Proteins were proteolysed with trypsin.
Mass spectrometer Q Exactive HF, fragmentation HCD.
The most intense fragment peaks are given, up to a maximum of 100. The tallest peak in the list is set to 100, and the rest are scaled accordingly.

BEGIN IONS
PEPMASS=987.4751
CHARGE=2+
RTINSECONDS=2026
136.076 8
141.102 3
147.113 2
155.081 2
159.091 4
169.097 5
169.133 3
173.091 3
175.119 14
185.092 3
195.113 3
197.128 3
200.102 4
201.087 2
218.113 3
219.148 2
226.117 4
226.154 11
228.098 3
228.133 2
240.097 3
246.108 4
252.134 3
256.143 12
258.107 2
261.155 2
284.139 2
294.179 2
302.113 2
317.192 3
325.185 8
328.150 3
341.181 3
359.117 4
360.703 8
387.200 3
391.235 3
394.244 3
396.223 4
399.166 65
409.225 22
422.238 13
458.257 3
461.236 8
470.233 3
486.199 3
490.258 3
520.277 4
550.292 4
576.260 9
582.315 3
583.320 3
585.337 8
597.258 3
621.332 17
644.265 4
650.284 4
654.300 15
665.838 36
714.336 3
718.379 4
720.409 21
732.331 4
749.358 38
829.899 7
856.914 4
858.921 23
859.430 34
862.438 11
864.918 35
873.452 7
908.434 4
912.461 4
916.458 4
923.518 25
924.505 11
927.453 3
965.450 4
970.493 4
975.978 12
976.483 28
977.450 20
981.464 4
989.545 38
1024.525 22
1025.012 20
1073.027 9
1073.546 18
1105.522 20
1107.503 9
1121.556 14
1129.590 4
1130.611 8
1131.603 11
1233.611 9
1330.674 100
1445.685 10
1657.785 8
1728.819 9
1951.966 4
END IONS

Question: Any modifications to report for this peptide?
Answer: Yes (carbamidomethylation on the N-terminus).

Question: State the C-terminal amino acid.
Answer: Residue: arginine (R).

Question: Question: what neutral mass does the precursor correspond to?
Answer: Result 1972.936 Da; calc: (m/z − 1.00728) × 2.

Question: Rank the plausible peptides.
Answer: [Carbamidomethyl]-TSPWDPKENLPQDYAR
Conf.: 0.85

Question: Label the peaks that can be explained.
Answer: 136.076 Y immonium, 159.091 W immonium, 175.119 y1, 218.113 a2, 228.098 b2-H2O, 246.108 b2, 325.185 int(NLP), 341.181 int(DPK), 399.166 int(PWD), 486.199 int(SPWD), 644.265 b5, 665.838 y11^2+, 732.331 y6-NH3, 749.358 y6, 862.438 y7, 864.918 y14^2+, 908.434 y15^2+, 976.483 y8, 1105.522 y9, 1233.611 y10, 1330.674 y11, 1445.685 y12

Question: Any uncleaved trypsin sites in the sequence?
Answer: 1 missed: after K7.

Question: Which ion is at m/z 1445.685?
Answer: At m/z 1445.685: y12, corresponding to the last 12 residues (DPKENLPQDYAR), charge 1+.

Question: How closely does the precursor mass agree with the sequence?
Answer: The computed m/z is 987.4712; the error is therefore +3.9 ppm.

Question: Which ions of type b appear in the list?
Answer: b2 and b5.